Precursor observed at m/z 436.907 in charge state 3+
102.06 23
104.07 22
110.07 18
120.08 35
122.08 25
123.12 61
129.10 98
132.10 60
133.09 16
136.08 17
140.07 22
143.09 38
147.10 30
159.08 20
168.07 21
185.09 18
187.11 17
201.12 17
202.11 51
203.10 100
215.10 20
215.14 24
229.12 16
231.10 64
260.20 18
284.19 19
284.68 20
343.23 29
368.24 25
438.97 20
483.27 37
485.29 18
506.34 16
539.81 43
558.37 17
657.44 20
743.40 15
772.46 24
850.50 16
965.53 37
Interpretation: TEIDDTKVFKI, 0.99
Mods: none | Molecular formula: C59H97N13O20 | Calculated mass: 1307.6973 Da | Explained intensity: 39% | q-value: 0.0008 | Organism: Homo sapiens | Order taken from the database: T1-E2, T6-K7, V8-F9
What each peak is: a2 (203.10) | b2 (231.10) | y1 (132.10) | y9++ (539.81) | y8++ (483.27) | y8 (965.53) | immonium F (120.08) | y6++ (368.24) | immonium E (102.06) | y2 (260.20) | y4 (506.34) | y7 (850.50)

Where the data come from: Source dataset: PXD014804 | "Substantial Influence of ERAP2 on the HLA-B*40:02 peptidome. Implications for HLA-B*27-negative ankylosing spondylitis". The sample originates from Homo sapiens. Experimental condition: strain: HMy2.C1R transfected with HLA-B*40:02; material: B lymphoblastoid cells; extract: HLA class I-bound peptides (W6/32 immunoaffinity, acid elution). Enzyme field: none; sample not digested. Fragmentation was carried out by HCD, with Q Exactive as the instrument.